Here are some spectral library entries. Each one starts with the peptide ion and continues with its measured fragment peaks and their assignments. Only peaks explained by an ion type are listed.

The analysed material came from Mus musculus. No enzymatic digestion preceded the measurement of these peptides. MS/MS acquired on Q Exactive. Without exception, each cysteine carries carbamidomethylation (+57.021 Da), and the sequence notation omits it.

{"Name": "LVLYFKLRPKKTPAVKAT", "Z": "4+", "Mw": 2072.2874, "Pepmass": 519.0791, "Mz": [102.055,120.066,120.081,136.075,173.091,185.164,201.122,213.159,319.197,528.993,586.360,654.079,719.470,792.995,1748.043,1861.140], "int": [208,76,880,646,72,752,69,261,54,40,180,85,49,127,234,999], "assignment": ["y1-H2O+","y1+","immonium F","immonium Y","y2-H2O+","a2+","y4-NH3++","b2+","y3+","y14+++","y6+","y17+++","y13++","b13++","y15+","y16+"]}
Confidence: firm